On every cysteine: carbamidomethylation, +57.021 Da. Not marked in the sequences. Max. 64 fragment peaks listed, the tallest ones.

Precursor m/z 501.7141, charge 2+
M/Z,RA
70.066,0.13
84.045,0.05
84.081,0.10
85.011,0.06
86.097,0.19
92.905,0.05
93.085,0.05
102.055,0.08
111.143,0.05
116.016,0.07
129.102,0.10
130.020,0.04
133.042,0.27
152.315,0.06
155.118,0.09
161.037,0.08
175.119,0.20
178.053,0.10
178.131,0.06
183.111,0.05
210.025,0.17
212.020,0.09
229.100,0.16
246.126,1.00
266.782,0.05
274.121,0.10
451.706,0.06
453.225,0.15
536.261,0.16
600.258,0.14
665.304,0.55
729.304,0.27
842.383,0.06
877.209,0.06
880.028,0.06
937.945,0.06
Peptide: CLEM[Oxidation]MFR 95%
Chemical formula: C41H67N11O12S3; Share of listed intensity explained: 64%
Matched peaks: 246.126: a(2) | 665.304: y(5)-CH4SO | 133.042: a(1) | 729.304: y(5) | 175.119: y(1) | 86.097: Imm-L/I | 536.261: y(4)-CH4SO | 453.225: y(3) | 600.258: y(4) | 274.121: b(2) | 102.055: Imm-E | 842.383: y(6) | 84.045: Imm-E-H2O

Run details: Organisms in this study: Leishmania tarentolae and Trypanosoma cruzi cruzi. Source instrument: Q Exactive.